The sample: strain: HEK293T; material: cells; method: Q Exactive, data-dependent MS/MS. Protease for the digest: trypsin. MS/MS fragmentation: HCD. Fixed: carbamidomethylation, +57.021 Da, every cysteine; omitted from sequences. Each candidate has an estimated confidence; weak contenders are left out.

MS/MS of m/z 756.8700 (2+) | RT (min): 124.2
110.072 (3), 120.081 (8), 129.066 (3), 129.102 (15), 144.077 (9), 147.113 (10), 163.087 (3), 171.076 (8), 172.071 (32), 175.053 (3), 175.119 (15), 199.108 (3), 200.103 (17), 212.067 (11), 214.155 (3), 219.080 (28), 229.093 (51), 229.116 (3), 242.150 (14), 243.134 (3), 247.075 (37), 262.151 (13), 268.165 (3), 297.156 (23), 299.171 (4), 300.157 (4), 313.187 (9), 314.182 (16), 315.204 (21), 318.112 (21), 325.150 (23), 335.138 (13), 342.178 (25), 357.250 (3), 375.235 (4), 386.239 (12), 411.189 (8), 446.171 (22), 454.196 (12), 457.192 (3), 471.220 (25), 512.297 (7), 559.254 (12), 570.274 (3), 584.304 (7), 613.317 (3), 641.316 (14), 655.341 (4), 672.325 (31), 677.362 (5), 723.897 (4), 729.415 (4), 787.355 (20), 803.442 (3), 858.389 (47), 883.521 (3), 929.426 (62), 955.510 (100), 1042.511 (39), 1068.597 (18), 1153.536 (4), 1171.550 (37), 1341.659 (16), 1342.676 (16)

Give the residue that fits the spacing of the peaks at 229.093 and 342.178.
The separation is 113.085, consistent with leucine or isoleucine (L/I) at residue mass 113.084.

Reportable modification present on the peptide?
Yes; carbamylation on the N-terminus.

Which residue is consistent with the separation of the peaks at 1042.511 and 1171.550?
The gap equals 129.039 and corresponds to glutamate (E), which has a residue mass of 129.043.

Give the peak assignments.
* 175.119 = y_1 +R
* 262.151 = y_2 +S
* 375.235 = y_3 +L
* 512.297 = y_4 +H
* 672.325 = y_5 +C
* 787.355 = y_6 +D
* 858.389 = y_7 +A
* 929.426 = y_8 +A
* 1042.511 = y_9 +L
* 1171.550 = y_10 +E
* 1341.659 = y_12 +GL
* 172.071 = b_1 +[+43.0058]-Q
* 229.093 = b_2 +G
* 342.178 = b_3 +L
* 471.220 = b_4 +E
* 584.304 = b_5 +L
* 655.341 = b_6 +A
* 1153.536 = y_10-H2O
* 212.067 = b_2-NH3
* 325.150 = b_3-NH3
* 454.196 = b_4-NH3
* 144.077 = a_1
* 314.182 = a_3
* 243.134 = internal LE
* 300.157 = internal GLE
* 110.072 = imm(H)

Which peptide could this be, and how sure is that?
#1 [+43.0058]-QGLELAADCHLSR, fairly high, 90%

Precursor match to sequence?
Expected m/z 756.8648; deviation +6.9 ppm.

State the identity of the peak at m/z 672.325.
Peak m/z 672.325 -> y_5: the last 5 residues (CHLSR), charge 1+.